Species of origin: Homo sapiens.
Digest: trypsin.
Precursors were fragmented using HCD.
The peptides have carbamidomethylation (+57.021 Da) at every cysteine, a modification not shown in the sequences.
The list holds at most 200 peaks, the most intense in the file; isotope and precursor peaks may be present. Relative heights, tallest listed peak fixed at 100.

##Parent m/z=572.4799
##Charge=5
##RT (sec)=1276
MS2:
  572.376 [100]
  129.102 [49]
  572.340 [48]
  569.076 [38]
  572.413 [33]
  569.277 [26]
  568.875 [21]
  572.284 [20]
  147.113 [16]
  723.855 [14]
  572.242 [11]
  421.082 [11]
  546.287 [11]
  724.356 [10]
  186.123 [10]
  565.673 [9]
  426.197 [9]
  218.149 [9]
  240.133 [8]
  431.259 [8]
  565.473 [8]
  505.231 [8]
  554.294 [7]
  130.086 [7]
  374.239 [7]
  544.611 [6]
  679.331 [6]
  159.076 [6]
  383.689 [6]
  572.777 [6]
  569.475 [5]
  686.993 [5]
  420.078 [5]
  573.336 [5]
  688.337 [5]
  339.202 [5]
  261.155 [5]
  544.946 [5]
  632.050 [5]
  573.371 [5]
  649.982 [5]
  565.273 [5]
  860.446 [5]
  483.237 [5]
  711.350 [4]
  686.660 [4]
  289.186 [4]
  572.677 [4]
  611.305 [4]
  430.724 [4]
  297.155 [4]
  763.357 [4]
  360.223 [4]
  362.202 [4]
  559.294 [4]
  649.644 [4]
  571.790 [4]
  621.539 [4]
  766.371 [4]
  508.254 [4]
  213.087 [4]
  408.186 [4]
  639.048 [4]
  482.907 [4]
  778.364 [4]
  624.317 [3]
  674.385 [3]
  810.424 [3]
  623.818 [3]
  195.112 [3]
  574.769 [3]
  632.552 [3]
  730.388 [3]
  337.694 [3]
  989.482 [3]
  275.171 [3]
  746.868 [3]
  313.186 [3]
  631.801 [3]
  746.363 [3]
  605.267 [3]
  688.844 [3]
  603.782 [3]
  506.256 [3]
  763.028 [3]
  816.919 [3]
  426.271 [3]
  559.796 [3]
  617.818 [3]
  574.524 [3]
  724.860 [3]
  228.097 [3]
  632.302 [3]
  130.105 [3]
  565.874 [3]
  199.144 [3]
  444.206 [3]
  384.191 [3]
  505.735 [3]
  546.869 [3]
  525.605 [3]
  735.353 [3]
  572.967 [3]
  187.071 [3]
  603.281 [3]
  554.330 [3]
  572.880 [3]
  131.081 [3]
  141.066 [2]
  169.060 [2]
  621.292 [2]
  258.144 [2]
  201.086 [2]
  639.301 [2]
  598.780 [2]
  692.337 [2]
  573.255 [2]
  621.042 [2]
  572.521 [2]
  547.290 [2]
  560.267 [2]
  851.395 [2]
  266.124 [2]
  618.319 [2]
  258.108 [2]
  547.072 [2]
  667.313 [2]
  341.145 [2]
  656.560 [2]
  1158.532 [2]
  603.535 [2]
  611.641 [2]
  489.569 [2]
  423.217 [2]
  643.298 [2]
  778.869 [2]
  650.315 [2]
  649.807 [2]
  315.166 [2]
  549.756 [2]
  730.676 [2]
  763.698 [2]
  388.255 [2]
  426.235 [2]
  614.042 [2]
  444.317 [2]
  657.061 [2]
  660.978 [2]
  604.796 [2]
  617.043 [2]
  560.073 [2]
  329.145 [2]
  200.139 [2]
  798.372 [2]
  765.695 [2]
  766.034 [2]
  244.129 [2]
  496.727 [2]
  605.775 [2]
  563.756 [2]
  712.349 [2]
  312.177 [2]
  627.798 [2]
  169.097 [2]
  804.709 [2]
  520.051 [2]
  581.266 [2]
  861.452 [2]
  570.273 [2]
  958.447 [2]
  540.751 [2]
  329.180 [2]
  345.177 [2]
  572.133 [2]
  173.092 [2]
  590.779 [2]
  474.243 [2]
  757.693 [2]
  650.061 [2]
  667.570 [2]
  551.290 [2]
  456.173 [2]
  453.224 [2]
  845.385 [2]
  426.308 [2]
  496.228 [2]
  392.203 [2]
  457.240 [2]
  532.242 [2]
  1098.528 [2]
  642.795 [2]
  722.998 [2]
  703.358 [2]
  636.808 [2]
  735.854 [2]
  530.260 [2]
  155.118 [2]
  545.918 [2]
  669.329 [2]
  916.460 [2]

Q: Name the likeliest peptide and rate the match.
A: EGKEKPDQDAEGKAEEKEGEKDAAAAK, 0.99

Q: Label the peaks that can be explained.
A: y1-H2O 129.10, y1-NH3 130.09, y1-H2O M+1 130.11, y1 147.11, a2 159.08, b2-H2O 169.06, int. AE-CO 173.09, int. GK 186.12, b2 187.07, y2-H2O 200.14, int. AE 201.09, int. PD 213.09, y2 218.15, int. KE-H2O 240.13, int. KD 244.13, int. AEG 258.11, int. KE 258.14, y3 289.19, b3-H2O 297.16, b3 315.17, int. DAAA 329.15, y7-NH3++ 329.18, y7++ 337.69, int. PDQ 341.15, y4 360.22, b7-H2O++ 383.69, b7-H2O++ M+1 384.19, b4-H2O 426.20, y9++ 430.72, y5 431.26, b4 444.21, int. PDQD 456.17, y14+++ 482.91, b9-H2O++ 505.23, b9-H2O++ M+1 505.74, y15+++ 525.61, b10-H2O++ 540.75, y16+++ 544.61, y16+++ M+1 544.95, y6 546.29, y6 M+1 547.29, b10++ 549.76, b5-H2O 554.29, y11++ 559.29, y11++ M+1 559.80, parent-H2O^5 568.88, parent-NH3^5 569.08, parent-NH3^5 M+1 569.28, parent-NH3^5 M+2 569.48, b16+++ 581.27, b11-H2O++ 605.27, y18+++ 611.31, y18+++ M+1 611.64, y12++ 623.82, y12++ M+1 624.32, y19+++ 649.64, y19+++ M+1 649.98, y19+++ M+2 650.32, y7 674.39, y13-H2O++ 679.33, y13++ 688.34, y13++ M+1 688.84, y20+++ 692.34, y14++ 723.86, y14++ M+1 724.36, y14++ M+2 724.86, y21+++ 730.68, y22+++ 763.03, y22+++ M+1 763.36, y22+++ M+2 763.70, b7-H2O 766.37, y9 860.45, y9 M+1 861.45, y18++ 916.46, y10 989.48

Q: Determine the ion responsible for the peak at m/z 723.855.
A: m/z 723.855 represents y14++, namely the last 14 residues (AEEKEGEKDAAAAK), charge 2+.

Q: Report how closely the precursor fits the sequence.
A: The calculated m/z equals 572.4788; accordingly, the error equals +1.9 ppm.

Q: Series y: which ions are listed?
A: y1, y2, y3, y4, y5, y6, y7, y9, y10, y11, y12, y13, y14, y15, y16, y18, y19, y20, y21 and y22.